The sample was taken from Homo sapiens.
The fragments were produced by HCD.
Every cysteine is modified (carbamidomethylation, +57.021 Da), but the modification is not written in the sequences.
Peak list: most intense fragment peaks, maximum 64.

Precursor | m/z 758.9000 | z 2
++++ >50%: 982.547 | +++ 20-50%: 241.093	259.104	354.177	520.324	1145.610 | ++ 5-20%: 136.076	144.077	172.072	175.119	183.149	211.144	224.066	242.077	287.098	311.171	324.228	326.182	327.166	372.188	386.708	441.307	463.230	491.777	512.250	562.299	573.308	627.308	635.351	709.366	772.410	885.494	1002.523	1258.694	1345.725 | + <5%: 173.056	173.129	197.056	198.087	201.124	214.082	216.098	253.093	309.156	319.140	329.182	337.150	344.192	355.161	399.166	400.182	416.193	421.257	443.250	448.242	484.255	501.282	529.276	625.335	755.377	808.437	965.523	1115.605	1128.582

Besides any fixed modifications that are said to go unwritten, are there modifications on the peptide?
Yes. On the peptide: carbamylation on the N-terminus.

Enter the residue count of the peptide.
Number of residues: 12.

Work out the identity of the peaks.
175.119 → y1
421.257 → y3
520.324 → y4
635.351 → y5
772.410 → y6
386.708 → y6++
885.494 → y7
443.250 → y7++
982.547 → y8
491.777 → y8++
1145.610 → y9
573.308 → y9++
1258.694 → y10
1345.725 → y11
172.072 → b1
259.104 → b2
372.188 → b3
755.377 → y6-NH3
965.523 → y8-NH3
1128.582 → y9-NH3
241.093 → b2-H2O
242.077 → b2-NH3
354.177 → b3-H2O
355.161 → b3-NH3
144.077 → a1
344.192 → a3
173.129 → SI-CO internal
183.149 → PL-CO internal
201.124 → SI internal
211.144 → PL internal
253.093 → HD internal
463.230 → PLHD internal
562.299 → PLHDV internal
709.366 → PLHDVF internal
136.076 → Y immonium

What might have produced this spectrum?
[Carbamyl]-QSIYPLHDVFVR [0.99]

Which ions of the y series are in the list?
y1, y3, y4, y5, y6, y7, y8, y9, y10 and y11.

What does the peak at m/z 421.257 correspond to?
m/z 421.257 is labelled y3, which refers to the last 3 residues (FVR), charge 1+.

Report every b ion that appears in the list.
b1, b2 and b3.